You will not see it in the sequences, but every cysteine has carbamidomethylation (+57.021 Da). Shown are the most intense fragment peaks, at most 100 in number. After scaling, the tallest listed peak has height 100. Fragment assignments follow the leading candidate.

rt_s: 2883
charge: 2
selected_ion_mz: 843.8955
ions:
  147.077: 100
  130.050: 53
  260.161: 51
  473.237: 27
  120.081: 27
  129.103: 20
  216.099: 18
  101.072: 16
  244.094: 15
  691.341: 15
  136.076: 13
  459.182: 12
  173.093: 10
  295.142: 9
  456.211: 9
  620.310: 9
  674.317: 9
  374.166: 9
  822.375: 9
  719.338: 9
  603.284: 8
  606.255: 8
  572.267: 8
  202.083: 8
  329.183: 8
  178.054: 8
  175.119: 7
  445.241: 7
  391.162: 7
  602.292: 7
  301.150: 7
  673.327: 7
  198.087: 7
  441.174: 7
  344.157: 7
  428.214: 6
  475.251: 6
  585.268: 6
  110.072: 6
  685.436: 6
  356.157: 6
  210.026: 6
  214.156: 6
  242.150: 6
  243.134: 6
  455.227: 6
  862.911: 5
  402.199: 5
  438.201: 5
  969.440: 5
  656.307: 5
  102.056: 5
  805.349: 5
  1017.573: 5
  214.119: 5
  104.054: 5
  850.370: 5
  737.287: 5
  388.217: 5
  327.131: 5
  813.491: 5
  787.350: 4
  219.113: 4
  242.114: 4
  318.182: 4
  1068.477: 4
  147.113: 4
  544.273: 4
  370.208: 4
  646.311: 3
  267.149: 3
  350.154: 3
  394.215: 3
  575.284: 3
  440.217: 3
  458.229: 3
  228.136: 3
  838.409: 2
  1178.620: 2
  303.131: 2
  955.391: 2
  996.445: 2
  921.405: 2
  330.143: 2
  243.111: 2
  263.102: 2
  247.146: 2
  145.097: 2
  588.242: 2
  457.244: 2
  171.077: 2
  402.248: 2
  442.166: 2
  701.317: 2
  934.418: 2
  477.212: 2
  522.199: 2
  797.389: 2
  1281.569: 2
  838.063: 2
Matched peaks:
147.077  y1 +Q
260.161  y2 +I
388.217  y3 +Q
475.251  y4 +S
996.445  y8
173.093  b2 +AT
374.166  b4 +SN
473.237  b5 +V
620.310  b6 +F
691.341  b7 +A
822.375  b8 +M
969.440  b9 +F
130.050  y1-NH3
242.150  y2-H2O
243.134  y2-NH3
370.208  y3-H2O
457.244  y4-H2O
458.229  y4-NH3
701.317  y6-NH3
242.114  b3-H2O
356.157  b4-H2O
455.227  b5-H2O
456.211  b5-NH3
602.292  b6-H2O
603.284  b6-NH3
673.327  b7-H2O
674.317  b7-NH3
805.349  b8-NH3
1281.569  b12-H2O
145.097  a2
445.241  a5
198.087  QS-H2O internal
202.083  SN internal
214.119  NV internal
216.099  QS internal
219.113  FA internal
244.094  DQ internal
247.146  VF internal
263.102  FD internal
301.150  SNV internal
303.131  TSN internal
318.182  VFA internal
329.183  SQI internal
344.157  QSQ internal
350.154  FAM internal
391.162  FDQ internal
402.199  TSNV internal
459.182  DQSQ internal
522.199  MFDQ internal
101.072  Imm-Q
104.054  Imm-M
120.081  Imm-F
Top candidate: ATSNVFAMFDQSQIQ
Confidence: almost certain, 99%
Elemental formula: C73H111N19O25S; Theoretical neutral mass: 1685.7719 Da; Intensity explained: 71%; Cleavages seen: 11 of 14; Measured neutral mass: 1685.776 Da

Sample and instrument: Species: Homo sapiens. The study maps the p130Cas interactome in human umbilical vein endothelial cells and how it changes over time after VEGF stimulation. Cells overexpressing wild-type p130Cas or a non-phosphorylatable 15F mutant were stimulated with VEGF for 0, 10, 30 or 60 min, and p130Cas immunoprecipitates were analysed by label-free LC-MS/MS. Isotype-matched IgG control immunoprecipitates served as background controls, with three biological replicates each in technical duplicate. Recorded for this sample: strain: HUVEC; material: endothelial cell lysate immunoprecipitate; treatment: VEGF; time: 60 min; extract: control IP (mouse IgG); method: nanoLC-MS/MS Q Exactive, label-free DDA. Note that fragmentation was by HCD.